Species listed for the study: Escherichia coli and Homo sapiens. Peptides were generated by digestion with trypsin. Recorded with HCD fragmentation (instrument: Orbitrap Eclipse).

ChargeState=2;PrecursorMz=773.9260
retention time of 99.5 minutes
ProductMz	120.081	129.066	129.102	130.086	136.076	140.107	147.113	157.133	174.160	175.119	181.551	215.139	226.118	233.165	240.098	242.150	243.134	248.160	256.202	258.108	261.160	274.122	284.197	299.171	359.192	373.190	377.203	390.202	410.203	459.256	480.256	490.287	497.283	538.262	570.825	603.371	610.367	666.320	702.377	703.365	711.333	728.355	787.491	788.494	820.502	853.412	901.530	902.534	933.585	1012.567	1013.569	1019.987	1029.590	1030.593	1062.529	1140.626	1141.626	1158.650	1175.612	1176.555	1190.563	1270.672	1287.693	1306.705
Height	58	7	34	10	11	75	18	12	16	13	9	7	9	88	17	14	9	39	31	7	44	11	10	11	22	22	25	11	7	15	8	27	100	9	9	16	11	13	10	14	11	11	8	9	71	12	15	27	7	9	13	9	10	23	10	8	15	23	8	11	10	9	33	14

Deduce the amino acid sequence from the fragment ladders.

In neutral form, the 2+ precursor at m/z 773.9260 has a mass of 1545.837 Da.

Start at 19.018 (water plus a proton) and follow the y series from the C-terminus:
y1 147.113: +128.095 = K
y2 248.160: +101.047 = T
y3 377.203: +129.043 = E
y4 490.287: +113.084 = L/I
y5 603.371: +113.084 = L/I
y 787.491: +184.120 = a gap that could be A + L/I
y 901.530: +114.039 = N
y 1029.590: +128.060 = Q
From the last y ion to the whole peptide (MH+): 517.25 = unidentified residues

b ladder from the N-terminus, baseline proton = 1.007:
b2 261.160: +260.153 = a gap that could be F + L/I
b3 390.202: +129.042 = E

Given the precursor mass, the b ion at 390.202 and the y ion at 1029.590 break bonds that are 128.06 apart: Q

These steps get as far as <gap 260.153>EQQN<gap 184.120>LLETK, leaving the gaps open. Mass does not tell L from I, so L stands for either.

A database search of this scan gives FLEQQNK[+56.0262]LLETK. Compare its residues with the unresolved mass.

260.153: FL, 260.152 by calculation
184.120: K[+56.0262], 184.121 by calculation
The peptide's calculated mass is 1545.840 Da.

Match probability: 90%
Peaks accounted for: 120.08 immonium F, 129.10 y1-18, 130.09 y1-17, 147.11 y1, 233.17 a2, 248.16 y2, 261.16 b2, 359.19 y3-18, 377.20 y3, 390.20 b3, 490.29 y4, 603.37 y5, 787.49 y6, 901.53 y7, 1012.57 y8-17, 1029.59 y8, 1140.63 y9-17